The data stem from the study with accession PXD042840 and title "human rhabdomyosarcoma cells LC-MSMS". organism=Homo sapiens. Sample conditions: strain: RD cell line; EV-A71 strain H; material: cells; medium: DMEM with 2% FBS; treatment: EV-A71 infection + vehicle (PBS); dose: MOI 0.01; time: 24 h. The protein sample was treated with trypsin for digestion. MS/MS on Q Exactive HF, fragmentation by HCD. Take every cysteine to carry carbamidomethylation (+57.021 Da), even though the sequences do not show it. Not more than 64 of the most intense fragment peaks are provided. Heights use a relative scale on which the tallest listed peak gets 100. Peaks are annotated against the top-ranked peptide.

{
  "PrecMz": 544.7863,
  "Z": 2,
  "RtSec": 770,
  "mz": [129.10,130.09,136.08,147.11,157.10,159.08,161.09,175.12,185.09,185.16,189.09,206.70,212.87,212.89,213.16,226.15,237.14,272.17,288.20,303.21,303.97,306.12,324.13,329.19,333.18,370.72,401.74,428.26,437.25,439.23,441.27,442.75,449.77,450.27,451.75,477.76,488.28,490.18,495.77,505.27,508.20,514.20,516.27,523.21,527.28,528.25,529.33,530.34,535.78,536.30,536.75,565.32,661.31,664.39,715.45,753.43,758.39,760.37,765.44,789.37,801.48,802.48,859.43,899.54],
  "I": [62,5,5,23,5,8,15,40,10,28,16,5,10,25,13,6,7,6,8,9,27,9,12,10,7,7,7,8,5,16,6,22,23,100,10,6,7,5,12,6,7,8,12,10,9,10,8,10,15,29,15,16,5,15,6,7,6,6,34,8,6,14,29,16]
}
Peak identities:
mz,ion
175.12,y1
272.17,y2
329.19,y3
428.26,y4
565.32,y5
664.39,y6
765.44,y7
451.75,y8^2
516.27,y9^2
324.13,b3
661.31,b6
760.37,b7
442.75,y8-H2O^2
306.12,b3-H2O
159.08,a2
535.78,p-H2O^2
437.25,internal TVHV
Peptide: GEHTVHVGPR
P(correct): 99%
Alternative assignments: -
Calculated monoisotopic mass: 1087.5523 Da
Precursor mass error: +5.3 ppm
Share of listed intensity explained: 26%
Bonds covered: 9 of 9
Order not fixed by the main ion series: none